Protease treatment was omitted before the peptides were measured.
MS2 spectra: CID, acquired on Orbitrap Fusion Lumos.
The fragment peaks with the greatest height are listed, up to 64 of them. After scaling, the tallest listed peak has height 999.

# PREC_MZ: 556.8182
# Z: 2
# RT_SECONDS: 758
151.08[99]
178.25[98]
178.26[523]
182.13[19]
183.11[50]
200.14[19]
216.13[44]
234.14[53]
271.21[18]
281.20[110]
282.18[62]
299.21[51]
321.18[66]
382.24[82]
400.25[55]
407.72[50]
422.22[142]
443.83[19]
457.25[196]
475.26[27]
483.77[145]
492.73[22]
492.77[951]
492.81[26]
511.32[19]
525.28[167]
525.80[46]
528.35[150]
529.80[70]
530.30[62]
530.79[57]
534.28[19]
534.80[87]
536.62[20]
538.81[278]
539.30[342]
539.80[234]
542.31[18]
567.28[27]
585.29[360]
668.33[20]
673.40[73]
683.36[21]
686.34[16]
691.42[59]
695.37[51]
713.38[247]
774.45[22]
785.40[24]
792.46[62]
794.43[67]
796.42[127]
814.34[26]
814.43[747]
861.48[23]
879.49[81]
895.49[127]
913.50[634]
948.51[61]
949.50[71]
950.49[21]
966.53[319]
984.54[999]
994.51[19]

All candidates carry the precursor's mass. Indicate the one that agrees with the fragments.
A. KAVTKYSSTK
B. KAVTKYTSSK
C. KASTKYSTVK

Choice B, KAVTKYTSSK. Matched b and y ions per candidate: 16 for A, 20 for B and 7 for C.

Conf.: very high, 99%
Annotated peaks: 984.54 y9 | 492.77 y9 2+ | 814.43 y7 | 913.50 y8 | 585.29 y5 | 966.53 b9 | 713.38 y6 | 457.25 y8 2+ | 528.35 b5 | 483.77 b9 2+ | 422.22 y4 | 895.49 y8-H2O | 796.42 y7-H2O | 281.20 b3-H2O | 382.24 b4-H2O | 879.49 b8 | 673.40 b6-H2O | 949.50 b9-NH3 | 321.18 y3 | 282.18 b3-NH3 | 792.46 b7 | 948.51 b9-H2O | 691.42 b6 | 400.25 b4 | 234.14 y2 | 299.21 b3 | 695.37 y6-H2O | 407.72 y7 2+ | 183.11 b2-NH3 | 216.13 y2-H2O | 567.28 y5-H2O | 475.26 b9-NH3 2+ | 861.48 b8-H2O | 774.45 b7-H2O | 200.14 b2 | 511.32 b5-NH3 | 182.13 b2-H2O | 271.21 a3